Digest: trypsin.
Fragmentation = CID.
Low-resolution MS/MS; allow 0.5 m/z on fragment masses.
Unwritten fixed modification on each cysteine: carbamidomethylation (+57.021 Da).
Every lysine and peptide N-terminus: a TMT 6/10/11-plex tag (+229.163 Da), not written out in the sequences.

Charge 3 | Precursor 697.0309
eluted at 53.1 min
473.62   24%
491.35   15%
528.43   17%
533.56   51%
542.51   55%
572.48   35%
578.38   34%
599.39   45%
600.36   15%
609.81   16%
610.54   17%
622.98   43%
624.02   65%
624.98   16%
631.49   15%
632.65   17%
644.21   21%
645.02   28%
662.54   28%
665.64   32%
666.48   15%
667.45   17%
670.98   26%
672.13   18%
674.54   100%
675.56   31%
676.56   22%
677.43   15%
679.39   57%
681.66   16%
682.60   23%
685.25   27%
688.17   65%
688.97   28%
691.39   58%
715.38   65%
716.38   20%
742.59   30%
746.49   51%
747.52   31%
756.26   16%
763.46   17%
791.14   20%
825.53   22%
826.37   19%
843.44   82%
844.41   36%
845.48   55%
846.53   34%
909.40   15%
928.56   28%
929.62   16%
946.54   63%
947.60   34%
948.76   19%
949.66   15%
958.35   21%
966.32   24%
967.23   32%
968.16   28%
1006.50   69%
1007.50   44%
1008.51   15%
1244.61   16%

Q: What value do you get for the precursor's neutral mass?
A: 2088.071 Da, the result of (m/z minus 1.00728) times 3.

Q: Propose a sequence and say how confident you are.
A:
1) GAIQFVTHYQHSSTQR (confidence 99%)

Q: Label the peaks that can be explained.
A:
491.35,y4
542.51,b8++
572.48,y9++
578.38,y5
599.39,b4
600.36,b4 13C
622.98,y10++
624.02,b9++
688.17,b10++
691.39,precursor-H2O+++
715.38,y6
716.38,y6 13C
746.49,b5
747.52,b5 13C
791.14,b12-H2O++
843.44,y7
844.41,y7 13C
845.48,b6
846.53,b6 13C
928.56,b7-H2O
929.62,b7-H2O 13C
946.54,b7
947.60,b7 13C
958.35,b15++
1006.50,y8
1007.50,y8 13C
1244.61,y10

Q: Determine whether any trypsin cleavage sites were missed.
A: No, none.